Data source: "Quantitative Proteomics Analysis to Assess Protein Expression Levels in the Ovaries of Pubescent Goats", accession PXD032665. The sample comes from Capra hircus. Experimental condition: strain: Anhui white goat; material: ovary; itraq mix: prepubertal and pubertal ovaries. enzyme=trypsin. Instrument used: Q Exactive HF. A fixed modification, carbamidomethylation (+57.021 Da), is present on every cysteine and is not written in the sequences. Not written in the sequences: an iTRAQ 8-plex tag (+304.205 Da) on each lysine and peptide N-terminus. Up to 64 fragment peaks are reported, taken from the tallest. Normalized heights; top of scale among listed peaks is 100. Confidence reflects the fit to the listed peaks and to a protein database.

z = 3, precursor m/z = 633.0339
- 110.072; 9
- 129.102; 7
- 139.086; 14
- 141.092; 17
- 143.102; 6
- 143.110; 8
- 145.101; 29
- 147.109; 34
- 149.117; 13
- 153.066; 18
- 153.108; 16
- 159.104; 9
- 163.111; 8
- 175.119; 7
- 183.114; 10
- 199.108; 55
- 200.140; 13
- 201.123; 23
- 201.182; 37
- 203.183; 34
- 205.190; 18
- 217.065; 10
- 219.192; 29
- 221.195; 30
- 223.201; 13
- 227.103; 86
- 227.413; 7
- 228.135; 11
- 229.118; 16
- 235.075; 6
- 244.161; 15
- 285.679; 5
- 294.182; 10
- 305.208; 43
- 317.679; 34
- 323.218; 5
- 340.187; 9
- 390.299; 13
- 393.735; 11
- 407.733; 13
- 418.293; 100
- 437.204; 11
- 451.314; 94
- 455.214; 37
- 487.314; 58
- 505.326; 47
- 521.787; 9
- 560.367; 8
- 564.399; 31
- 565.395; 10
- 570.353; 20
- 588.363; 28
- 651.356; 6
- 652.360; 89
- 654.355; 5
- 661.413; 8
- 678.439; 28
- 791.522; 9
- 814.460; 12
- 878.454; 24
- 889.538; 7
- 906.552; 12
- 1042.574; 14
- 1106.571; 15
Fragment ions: 451.314 y1; 564.399 y2; 678.439 y3; 791.522 y4; 906.552 y5; 418.293 b1; 505.326 b2; 652.360 b3; 878.454 b5; 1106.571 b7; 661.413 y3-NH3; 889.538 y5-NH3; 487.314 b2-H2O; 588.363 b3-CH4SO; 814.460 b5-CH4SO; 390.299 a1; 340.187 int(PEI); 455.214 int(PEID); 305.208 cleaved tag
Assignment: ISM(+15.99)PEIDLNLK
Estimated confidence: 99%
Modifications: oxidation on M3
Error: -2.8 ppm
Bond coverage: 9 of 10
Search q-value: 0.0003
Protein: AHNAK nucleoprotein (AHNAK, A0A452EQJ4)
Order not fixed by the main ion series: P4-E5